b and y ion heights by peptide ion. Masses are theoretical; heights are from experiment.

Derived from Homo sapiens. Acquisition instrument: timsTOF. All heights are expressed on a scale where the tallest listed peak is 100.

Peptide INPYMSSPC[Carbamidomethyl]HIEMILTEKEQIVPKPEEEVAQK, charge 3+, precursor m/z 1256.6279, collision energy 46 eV
574.320 ; intensité 100 y5
619.291 ; intensité 99 b5
706.323 ; intensité 81 b6
812.433 ; intensité 99 y14^2
1137.534 ; intensité 88 b19^2
1154.605 ; intensité 81 y10
1253.674 ; intensité 80 y11

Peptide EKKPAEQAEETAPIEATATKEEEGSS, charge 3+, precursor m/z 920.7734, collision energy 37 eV
379.146 ; intensité 48 y4
386.240 ; intensité 54 b3
519.733 ; intensité 43 y10^2
656.823 ; intensité 52 b12^2
705.349 ; intensité 77 b13^2
724.841 ; intensité 82 y14^2
760.360 ; intensité 41 y15^2
761.891 ; intensité 52 b14^2
765.326 ; intensité 48 y7
826.412 ; intensité 98 b15^2
861.931 ; intensité 100 b16^2
866.374 ; intensité 26 y8
912.455 ; intensité 62 b17^2
937.411 ; intensité 27 y9
1038.459 ; intensité 26 y10
1109.496 ; intensité 18 y11
1238.538 ; intensité 23 y12
1256.109 ; intensité 55 b23^2
1284.619 ; intensité 38 b24^2

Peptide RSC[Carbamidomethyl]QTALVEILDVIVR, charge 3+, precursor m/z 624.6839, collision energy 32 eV
352.661 ; intensité 47 b6^2
387.271 ; intensité 43 y3
409.203 ; intensité 78 b7^2
458.737 ; intensité 100 b8^2
486.340 ; intensité 34 y4
579.800 ; intensité 43 b10^2
601.367 ; intensité 86 y5
633.277 ; intensité 50 b5
693.856 ; intensité 12 b12^2
704.314 ; intensité 48 b6
714.451 ; intensité 47 y6
817.398 ; intensité 57 b7
827.535 ; intensité 60 y7
916.467 ; intensité 81 b8
956.578 ; intensité 24 y8
1045.510 ; intensité 17 b9
1055.646 ; intensité 21 y9
1158.594 ; intensité 20 b10
1168.730 ; intensité 8 y10

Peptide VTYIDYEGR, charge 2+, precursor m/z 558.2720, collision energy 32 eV
361.183 ; intensité 24 y3
364.187 ; intensité 16 b3
524.246 ; intensité 42 y4
639.273 ; intensité 74 y5
752.357 ; intensité 100 y6
915.421 ; intensité 19 y7
1016.468 ; intensité 24 y8

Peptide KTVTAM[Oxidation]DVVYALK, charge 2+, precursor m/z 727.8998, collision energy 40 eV
230.150 ; intensité 24 b2
260.197 ; intensité 42 y2
329.218 ; intensité 18 b3
331.234 ; intensité 22 y3
430.266 ; intensité 35 b4
494.297 ; intensité 100 y4
501.303 ; intensité 30 b5
593.366 ; intensité 40 y5
648.339 ; intensité 17 b6
692.434 ; intensité 22 y6
763.365 ; intensité 24 b7
807.461 ; intensité 34 y7
862.434 ; intensité 45 b8
954.496 ; intensité 29 y8
961.502 ; intensité 72 b9
1025.534 ; intensité 26 y9
1124.566 ; intensité 38 b10
1126.581 ; intensité 88 y10
1195.603 ; intensité 26 b11
1225.650 ; intensité 19 y11
1308.687 ; intensité 22 b12
1326.697 ; intensité 33 y12

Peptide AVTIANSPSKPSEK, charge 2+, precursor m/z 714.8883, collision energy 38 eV
272.160 ; intensité 79 b3
460.240 ; intensité 75 y4
570.325 ; intensité 71 b6
588.335 ; intensité 66 y5
657.357 ; intensité 22 b7
675.367 ; intensité 24 y6
754.409 ; intensité 46 b8
772.420 ; intensité 44 y7
969.536 ; intensité 64 b10
973.495 ; intensité 100 y9
1044.532 ; intensité 22 y10
1157.616 ; intensité 44 y11

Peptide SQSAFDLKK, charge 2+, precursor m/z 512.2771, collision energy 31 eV
216.098 ; intensité 57 b2
275.208 ; intensité 35 y2
303.130 ; intensité 45 b3
388.292 ; intensité 61 y3
503.319 ; intensité 35 y4
650.387 ; intensité 31 y5
721.424 ; intensité 27 y6
749.346 ; intensité 19 b7
808.456 ; intensité 100 y7

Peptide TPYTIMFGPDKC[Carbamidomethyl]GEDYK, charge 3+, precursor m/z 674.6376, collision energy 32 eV
310.176 ; intensité 100 y2
362.171 ; intensité 9 b3
425.203 ; intensité 32 y3
463.219 ; intensité 39 b4
507.713 ; intensité 46 y8^2
556.240 ; intensité 18 y9^2
576.303 ; intensité 25 b5
584.751 ; intensité 78 y10^2
611.267 ; intensité 32 y5
658.285 ; intensité 35 y11^2
707.343 ; intensité 37 b6
723.805 ; intensité 48 y12^2
771.298 ; intensité 31 y6
780.347 ; intensité 74 y13^2
799.355 ; intensité 32 b14^2
830.871 ; intensité 25 y14^2
856.868 ; intensité 27 b15^2
899.393 ; intensité 7 y7
911.433 ; intensité 13 b8
912.403 ; intensité 96 y15^2
960.929 ; intensité 25 y16^2
1014.420 ; intensité 4 y8
1111.472 ; intensité 27 y9
1123.513 ; intensité 9 b10
1168.494 ; intensité 29 y10
1315.562 ; intensité 30 y11

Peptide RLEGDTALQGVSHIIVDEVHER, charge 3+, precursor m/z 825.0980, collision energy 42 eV
270.192 ; intensité 47 b2
399.235 ; intensité 61 b3
441.220 ; intensité 62 y3
492.759 ; intensité 79 b9^2
521.270 ; intensité 100 b10^2
540.289 ; intensité 42 y4
571.283 ; intensité 49 b5
614.320 ; intensité 46 b12^2
623.831 ; intensité 69 y10^2
667.347 ; intensité 66 y11^2
669.331 ; intensité 100 y5
682.849 ; intensité 64 b13^2
739.392 ; intensité 73 b14^2
743.368 ; intensité 29 b7
745.392 ; intensité 64 y13^2
784.358 ; intensité 18 y6
795.934 ; intensité 19 b15^2
845.468 ; intensité 64 b16^2
883.427 ; intensité 50 y7
901.481 ; intensité 30 y16^2
967.503 ; intensité 20 b18^2
996.511 ; intensité 54 y8
1041.532 ; intensité 36 b10
1085.566 ; intensité 18 b20^2
1109.595 ; intensité 58 y9
1140.601 ; intensité 37 b11
1227.633 ; intensité 36 b12
1333.686 ; intensité 52 y11

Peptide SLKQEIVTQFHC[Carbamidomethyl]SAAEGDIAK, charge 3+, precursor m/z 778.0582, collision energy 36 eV
218.150 ; intensité 71 y2
331.234 ; intensité 50 y3
457.277 ; intensité 100 b4
586.320 ; intensité 34 b5
632.325 ; intensité 56 y6
703.362 ; intensité 15 y7
767.851 ; intensité 83 y14^2
861.431 ; intensité 62 y9
938.449 ; intensité 76 y17^2
1001.470 ; intensité 61 b18^2
1002.478 ; intensité 97 y18^2
1021.462 ; intensité 43 y10
1027.578 ; intensité 19 b9
1066.526 ; intensité 42 y19^2

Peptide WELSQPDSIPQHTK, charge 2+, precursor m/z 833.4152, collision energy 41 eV
316.129 ; intensité 96 b2
610.331 ; intensité 33 y5
644.304 ; intensité 100 b5
741.357 ; intensité 43 b6
810.447 ; intensité 100 y7
943.416 ; intensité 74 b8
1022.527 ; intensité 79 y9
1056.500 ; intensité 47 b9
1237.617 ; intensité 30 y11

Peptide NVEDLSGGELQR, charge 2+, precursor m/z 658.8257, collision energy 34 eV
214.119 ; intensité 12 b2
303.178 ; intensité 15 y2
343.161 ; intensité 31 b3
416.262 ; intensité 22 y3
458.188 ; intensité 29 b4
545.304 ; intensité 12 y4
571.272 ; intensité 14 b5
602.326 ; intensité 29 y5
658.304 ; intensité 10 b6
659.347 ; intensité 83 y6
715.326 ; intensité 2 b7
746.379 ; intensité 100 y7
772.347 ; intensité 7 b8
859.463 ; intensité 40 y8
901.390 ; intensité 4 b9
974.490 ; intensité 45 y9
1014.474 ; intensité 10 b10
1103.533 ; intensité 49 y10
1202.601 ; intensité 11 y11

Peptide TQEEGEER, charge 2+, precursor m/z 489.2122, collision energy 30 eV
304.162 ; intensité 32 y2
359.156 ; intensité 28 b3
490.226 ; intensité 53 y4
619.268 ; intensité 100 y5
748.311 ; intensité 51 y6
876.369 ; intensité 5 y7

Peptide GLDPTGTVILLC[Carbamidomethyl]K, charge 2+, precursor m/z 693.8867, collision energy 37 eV
286.140 ; intensité 44 b3
307.143 ; intensité 94 y2
383.193 ; intensité 65 b4
420.228 ; intensité 83 y3
484.240 ; intensité 23 b5
533.312 ; intensité 84 y4
646.396 ; intensité 83 y5
741.378 ; intensité 74 b8
745.464 ; intensité 40 y6
903.533 ; intensité 100 y8
1004.581 ; intensité 49 y9
1101.634 ; intensité 49 y10
1216.661 ; intensité 10 y11